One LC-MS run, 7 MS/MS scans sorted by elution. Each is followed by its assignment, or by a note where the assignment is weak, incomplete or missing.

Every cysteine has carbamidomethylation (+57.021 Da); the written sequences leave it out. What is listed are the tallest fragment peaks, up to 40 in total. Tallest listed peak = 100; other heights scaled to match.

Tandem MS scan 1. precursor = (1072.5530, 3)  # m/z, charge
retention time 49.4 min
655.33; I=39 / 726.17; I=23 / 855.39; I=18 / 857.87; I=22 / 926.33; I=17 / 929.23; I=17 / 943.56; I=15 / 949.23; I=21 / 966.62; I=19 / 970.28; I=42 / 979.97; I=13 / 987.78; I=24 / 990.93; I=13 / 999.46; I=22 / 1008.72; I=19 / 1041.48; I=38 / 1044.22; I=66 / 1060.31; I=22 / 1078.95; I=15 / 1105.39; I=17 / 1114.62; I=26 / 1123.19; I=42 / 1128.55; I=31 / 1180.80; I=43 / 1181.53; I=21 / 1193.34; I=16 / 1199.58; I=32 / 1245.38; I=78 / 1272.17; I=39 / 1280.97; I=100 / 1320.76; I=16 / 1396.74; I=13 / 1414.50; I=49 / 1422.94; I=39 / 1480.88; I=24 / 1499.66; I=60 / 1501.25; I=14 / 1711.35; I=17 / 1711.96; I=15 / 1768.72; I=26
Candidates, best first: {"AALDPESELLN(-nh3)DHLPIGTFASADEAPAVAVAK": "35%"}
What each peak is:
655.33; I=39 = y7 / 726.17; I=23 = none / 855.39; I=18 = y9 / 857.87; I=22 = y18^2 / 926.33; I=17 = b9 / 929.23; I=17 = none / 943.56; I=15 = none / 949.23; I=21 = y28^3 / 966.62; I=19 = none / 970.28; I=42 = y10 / 979.97; I=13 = none / 987.78; I=24 = y29^3 / 990.93; I=13 = none / 999.46; I=22 = none / 1008.72; I=19 = b19^2 / 1041.48; I=38 = y11 / 1044.22; I=66 = b20^2 / 1060.31; I=22 = none / 1078.95; I=15 = b21-18^2 / 1105.39; I=17 = none / 1114.62; I=26 = b22-18^2 / 1123.19; I=42 = b22^2 / 1128.55; I=31 = y12 / 1180.80; I=43 = b23^2 / 1181.53; I=21 = none / 1193.34; I=16 = none / 1199.58; I=32 = y13 / 1245.38; I=78 = b24^2 / 1272.17; I=39 = b25-18^2 / 1280.97; I=100 = b25^2 / 1320.76; I=16 = b26-18^2 / 1396.74; I=13 = none / 1414.50; I=49 = b28^2 / 1422.94; I=39 = y28^2 / 1480.88; I=24 = y29^2 / 1499.66; I=60 = b30^2 / 1501.25; I=14 = none / 1711.35; I=17 = none / 1711.96; I=15 = none / 1768.72; I=26 = b17

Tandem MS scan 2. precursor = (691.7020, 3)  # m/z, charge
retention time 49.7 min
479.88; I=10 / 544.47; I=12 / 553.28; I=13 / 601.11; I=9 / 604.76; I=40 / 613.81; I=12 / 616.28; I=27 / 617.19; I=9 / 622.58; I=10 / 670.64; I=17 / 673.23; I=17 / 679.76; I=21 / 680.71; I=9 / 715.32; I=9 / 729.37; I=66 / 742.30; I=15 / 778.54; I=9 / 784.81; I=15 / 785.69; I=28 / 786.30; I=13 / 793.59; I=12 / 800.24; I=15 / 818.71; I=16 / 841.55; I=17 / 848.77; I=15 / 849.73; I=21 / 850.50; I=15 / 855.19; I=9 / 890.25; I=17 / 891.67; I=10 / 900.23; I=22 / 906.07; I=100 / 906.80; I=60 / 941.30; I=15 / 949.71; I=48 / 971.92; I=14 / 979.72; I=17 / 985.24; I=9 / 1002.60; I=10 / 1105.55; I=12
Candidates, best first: {"FGN(deam)THALLLFENVQDVVR": "85%"}
What each peak is:
479.88; I=10 = y8^2 / 544.47; I=12 = none / 553.28; I=13 = y9^2 / 601.11; I=9 = none / 604.76; I=40 = none / 613.81; I=12 = none / 616.28; I=27 = y5 / 617.19; I=9 = y5 isotope / 622.58; I=10 = none / 670.64; I=17 = none / 673.23; I=17 = none / 679.76; I=21 = b12^2 / 680.71; I=9 = none / 715.32; I=9 = y6 / 729.37; I=66 = b13^2 / 742.30; I=15 = b7 / 778.54; I=9 = none / 784.81; I=15 = none / 785.69; I=28 = none / 786.30; I=13 = none / 793.59; I=12 = b14^2 / 800.24; I=15 = none / 818.71; I=16 = none / 841.55; I=17 = none / 848.77; I=15 = none / 849.73; I=21 = none / 850.50; I=15 = none / 855.19; I=9 = none / 890.25; I=17 = none / 891.67; I=10 = b16-18^2 / 900.23; I=22 = none / 906.07; I=100 = none / 906.80; I=60 = none / 941.30; I=15 = none / 949.71; I=48 = b17^2 / 971.92; I=14 = none / 979.72; I=17 = none / 985.24; I=9 = none / 1002.60; I=10 = none / 1105.55; I=12 = y9

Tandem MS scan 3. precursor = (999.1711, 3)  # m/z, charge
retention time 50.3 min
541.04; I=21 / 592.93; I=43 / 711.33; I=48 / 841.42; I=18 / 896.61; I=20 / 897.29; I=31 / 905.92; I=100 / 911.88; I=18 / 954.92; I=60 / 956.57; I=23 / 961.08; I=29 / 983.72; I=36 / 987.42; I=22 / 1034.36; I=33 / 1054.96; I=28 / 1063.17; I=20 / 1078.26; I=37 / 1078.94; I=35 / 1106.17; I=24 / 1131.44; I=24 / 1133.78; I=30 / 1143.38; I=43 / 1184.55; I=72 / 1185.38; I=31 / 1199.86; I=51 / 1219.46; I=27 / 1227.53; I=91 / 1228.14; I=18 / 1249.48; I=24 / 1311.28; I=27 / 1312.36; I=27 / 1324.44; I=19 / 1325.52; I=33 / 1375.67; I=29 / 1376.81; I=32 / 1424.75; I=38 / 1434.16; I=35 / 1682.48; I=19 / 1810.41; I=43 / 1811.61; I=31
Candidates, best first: {"ELSYSGFSVFHDEALQPAFSAGIPVVVK picked at isotope +1": "80%", "ELSYSGFSVFHDEALQ(deam)PAFSAGIPVVVK": "5%"}
The 1 Da shift has two readings: isotope or deamidation.
What each peak is for the first candidate:
541.04; I=21 = y5 / 592.93; I=43 = y12^2 / 711.33; I=48 = y7 / 841.42; I=18 = none / 896.61; I=20 = none / 897.29; I=31 = none / 905.92; I=100 = b16^2 / 911.88; I=18 = none / 954.92; I=60 = b17^2 / 956.57; I=23 = none / 961.08; I=29 = none / 983.72; I=36 = none / 987.42; I=22 = none / 1034.36; I=33 = none / 1054.96; I=28 = b19-17^2 or b19-18^2 / 1063.17; I=20 = none / 1078.26; I=37 = none / 1078.94; I=35 = none / 1106.17; I=24 = y21^2 / 1131.44; I=24 = none / 1133.78; I=30 = none / 1143.38; I=43 = none / 1184.55; I=72 = y12 / 1185.38; I=31 = y12 isotope / 1199.86; I=51 = none / 1219.46; I=27 = none / 1227.53; I=91 = b23^2 / 1228.14; I=18 = none / 1249.48; I=24 = none / 1311.28; I=27 = none / 1312.36; I=27 = none / 1324.44; I=19 = y25-18^2 or y25-17^2 / 1325.52; I=33 = b25^2 / 1375.67; I=29 = b26^2 / 1376.81; I=32 = y26^2 / 1424.75; I=38 = b27^2 / 1434.16; I=35 = none / 1682.48; I=19 = b15 / 1810.41; I=43 = none / 1811.61; I=31 = none

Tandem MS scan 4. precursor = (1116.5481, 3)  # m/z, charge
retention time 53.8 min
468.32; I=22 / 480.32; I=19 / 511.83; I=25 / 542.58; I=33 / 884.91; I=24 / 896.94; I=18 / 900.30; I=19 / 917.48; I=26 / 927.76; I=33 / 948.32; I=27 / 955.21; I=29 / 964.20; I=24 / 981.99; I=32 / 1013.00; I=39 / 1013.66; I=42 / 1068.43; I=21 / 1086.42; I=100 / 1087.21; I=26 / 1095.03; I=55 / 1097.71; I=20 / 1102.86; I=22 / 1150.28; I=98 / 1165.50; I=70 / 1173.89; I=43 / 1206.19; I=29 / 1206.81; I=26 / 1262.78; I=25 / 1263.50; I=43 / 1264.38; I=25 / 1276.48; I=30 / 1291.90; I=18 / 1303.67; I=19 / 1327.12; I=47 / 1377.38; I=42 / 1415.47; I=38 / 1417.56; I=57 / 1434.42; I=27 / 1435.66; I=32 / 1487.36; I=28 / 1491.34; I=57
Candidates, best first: {"TLMGDGVATAVSAFIGGPANTTYGENTGVIGM(ox)TR picked at isotope +2": "90%"}
What each peak is:
468.32; I=22 = none / 480.32; I=19 = none / 511.83; I=25 = none / 542.58; I=33 = none / 884.91; I=24 = none / 896.94; I=18 = none / 900.30; I=19 = none / 917.48; I=26 = none / 927.76; I=33 = y18^2 / 948.32; I=27 = none / 955.21; I=29 = none / 964.20; I=24 = y9 / 981.99; I=32 = none / 1013.00; I=39 = y20^2 / 1013.66; I=42 = none / 1068.43; I=21 = none / 1086.42; I=100 = y21^2 / 1087.21; I=26 = none / 1095.03; I=55 = none / 1097.71; I=20 = none / 1102.86; I=22 = none / 1150.28; I=98 = y11 / 1165.50; I=70 = y23^2 / 1173.89; I=43 = none / 1206.19; I=29 = none / 1206.81; I=26 = none / 1262.78; I=25 = none / 1263.50; I=43 = none / 1264.38; I=25 = none / 1276.48; I=30 = none / 1291.90; I=18 = y26-18^2 / 1303.67; I=19 = none / 1327.12; I=47 = none / 1377.38; I=42 = b29^2 / 1415.47; I=38 = none / 1417.56; I=57 = none / 1434.42; I=27 = b15 / 1435.66; I=32 = none / 1487.36; I=28 = none / 1491.34; I=57 = b16

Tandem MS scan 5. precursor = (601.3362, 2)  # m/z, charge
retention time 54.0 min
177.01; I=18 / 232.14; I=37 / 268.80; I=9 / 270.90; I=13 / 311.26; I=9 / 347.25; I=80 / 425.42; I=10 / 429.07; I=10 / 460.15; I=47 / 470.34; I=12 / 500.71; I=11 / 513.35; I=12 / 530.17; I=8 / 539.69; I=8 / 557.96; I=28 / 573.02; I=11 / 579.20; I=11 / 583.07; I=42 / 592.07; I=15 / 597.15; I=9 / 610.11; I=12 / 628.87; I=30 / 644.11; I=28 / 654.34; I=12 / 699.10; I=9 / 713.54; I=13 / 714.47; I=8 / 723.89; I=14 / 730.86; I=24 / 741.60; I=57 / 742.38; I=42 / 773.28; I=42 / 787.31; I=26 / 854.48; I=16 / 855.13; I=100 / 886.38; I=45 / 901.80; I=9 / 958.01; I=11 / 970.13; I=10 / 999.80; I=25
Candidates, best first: {"MAILEAILN(deam)GR": "99%"}
What each peak is:
177.01; I=18 = none / 232.14; I=37 = y2 / 268.80; I=9 = none / 270.90; I=13 = none / 311.26; I=9 = none / 347.25; I=80 = y3 / 425.42; I=10 = none / 429.07; I=10 = b4 / 460.15; I=47 = y4 / 470.34; I=12 = none / 500.71; I=11 = none / 513.35; I=12 = none / 530.17; I=8 = none / 539.69; I=8 = none / 557.96; I=28 = none / 573.02; I=11 = y5 / 579.20; I=11 = none / 583.07; I=42 = none / 592.07; I=15 = parent-18^2 / 597.15; I=9 = none / 610.11; I=12 = none / 628.87; I=30 = none / 644.11; I=28 = y6 / 654.34; I=12 = none / 699.10; I=9 = none / 713.54; I=13 = none / 714.47; I=8 = none / 723.89; I=14 = none / 730.86; I=24 = none / 741.60; I=57 = none / 742.38; I=42 = none / 773.28; I=42 = y7 / 787.31; I=26 = none / 854.48; I=16 = none / 855.13; I=100 = none / 886.38; I=45 = y8 / 901.80; I=9 = none / 958.01; I=11 = none / 970.13; I=10 = none / 999.80; I=25 = none

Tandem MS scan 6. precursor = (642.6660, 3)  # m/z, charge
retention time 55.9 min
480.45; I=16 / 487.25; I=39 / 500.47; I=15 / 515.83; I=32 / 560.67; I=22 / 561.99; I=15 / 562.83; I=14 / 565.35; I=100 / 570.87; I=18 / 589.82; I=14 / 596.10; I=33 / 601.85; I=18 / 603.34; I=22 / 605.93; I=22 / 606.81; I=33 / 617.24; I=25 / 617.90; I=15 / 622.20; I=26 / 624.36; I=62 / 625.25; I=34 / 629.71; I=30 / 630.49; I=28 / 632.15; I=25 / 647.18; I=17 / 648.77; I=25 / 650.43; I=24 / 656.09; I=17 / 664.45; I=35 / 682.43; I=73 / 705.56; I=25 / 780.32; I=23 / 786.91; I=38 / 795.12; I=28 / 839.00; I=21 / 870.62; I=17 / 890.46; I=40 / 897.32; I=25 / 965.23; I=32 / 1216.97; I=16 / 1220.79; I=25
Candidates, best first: {"GSSISNMLVAAVFSGDIEK picked at isotope +1": "40%"}
What each peak is:
480.45; I=16 = b10^2 / 487.25; I=39 = none / 500.47; I=15 = none / 515.83; I=32 = b11^2 / 560.67; I=22 = none / 561.99; I=15 = none / 562.83; I=14 = none / 565.35; I=100 = b12^2 / 570.87; I=18 = none / 589.82; I=14 = none / 596.10; I=33 = none / 601.85; I=18 = none / 603.34; I=22 = none / 605.93; I=22 = none / 606.81; I=33 = none / 617.24; I=25 = none / 617.90; I=15 = none / 622.20; I=26 = none / 624.36; I=62 = y12^2 / 625.25; I=34 = none / 629.71; I=30 = none / 630.49; I=28 = none / 632.15; I=25 = none / 647.18; I=17 = none / 648.77; I=25 = none / 650.43; I=24 = none / 656.09; I=17 = none / 664.45; I=35 = none / 682.43; I=73 = b14^2 / 705.56; I=25 = none / 780.32; I=23 = none / 786.91; I=38 = none / 795.12; I=28 = y7 / 839.00; I=21 = none / 870.62; I=17 = none / 890.46; I=40 = none / 897.32; I=25 = none / 965.23; I=32 = y9 / 1216.97; I=16 = none / 1220.79; I=25 = none

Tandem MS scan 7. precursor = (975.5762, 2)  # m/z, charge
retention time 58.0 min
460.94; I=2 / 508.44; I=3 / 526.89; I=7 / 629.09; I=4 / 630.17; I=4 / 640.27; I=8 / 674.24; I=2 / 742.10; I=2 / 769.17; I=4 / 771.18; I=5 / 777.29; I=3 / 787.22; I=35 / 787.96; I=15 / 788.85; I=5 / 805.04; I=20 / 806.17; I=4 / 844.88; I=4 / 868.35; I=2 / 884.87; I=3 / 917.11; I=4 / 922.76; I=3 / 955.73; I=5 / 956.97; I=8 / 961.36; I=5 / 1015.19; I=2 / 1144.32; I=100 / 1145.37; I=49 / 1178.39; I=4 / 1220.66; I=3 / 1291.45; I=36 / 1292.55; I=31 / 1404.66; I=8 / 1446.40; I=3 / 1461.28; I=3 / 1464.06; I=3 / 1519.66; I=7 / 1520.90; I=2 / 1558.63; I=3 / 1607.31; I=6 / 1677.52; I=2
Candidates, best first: {"TIGASDLFPIYATLILLK picked at isotope +1": "99%"}
What each peak is:
460.94; I=2 = none / 508.44; I=3 = none / 526.89; I=7 = b6-18 / 629.09; I=4 = none / 630.17; I=4 = none / 640.27; I=8 = none / 674.24; I=2 = none / 742.10; I=2 = none / 769.17; I=4 = none / 771.18; I=5 = y7 / 777.29; I=3 = a8 / 787.22; I=35 = b8-18 / 787.96; I=15 = b8-17 / 788.85; I=5 = b8-17 isotope / 805.04; I=20 = b8 / 806.17; I=4 = b8 isotope / 844.88; I=4 = none / 868.35; I=2 = none / 884.87; I=3 = none / 917.11; I=4 = none / 922.76; I=3 = none / 955.73; I=5 = none / 956.97; I=8 = none / 961.36; I=5 = none / 1015.19; I=2 = b10 / 1144.32; I=100 = y10 / 1145.37; I=49 = y10 isotope / 1178.39; I=4 = b11 / 1220.66; I=3 = none / 1291.45; I=36 = y11 / 1292.55; I=31 = y11 isotope / 1404.66; I=8 = y12 / 1446.40; I=3 = none / 1461.28; I=3 = none / 1464.06; I=3 = none / 1519.66; I=7 = y13 / 1520.90; I=2 = none / 1558.63; I=3 = b15-18 / 1607.31; I=6 = none / 1677.52; I=2 = y15

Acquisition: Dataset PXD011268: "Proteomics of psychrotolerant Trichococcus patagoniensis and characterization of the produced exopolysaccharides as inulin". The sample was obtained from Trichococcus patagoniensis. The study examines cold adaptation in the psychrotolerant bacterium Trichococcus patagoniensis, which grows best at 30 °C but can grow below 0 °C and produces exopolysaccharide in the cold. Proteomes of cells grown at 0 °C and 30 °C were compared in quadruplicate cultures. Each sample was split into 4 gel slices, and the exopolysaccharide was characterised. Experimental condition: strain: DSM 18806T; material: cells; treatment: growth at 30 °C; extract: French press lysate, in-gel tryptic digest; fraction: gel slice c. Cleavage enzyme: trypsin. Instrument: LTQ Orbitrap, CID. Expect fragment mass errors of up to 0.5 m/z.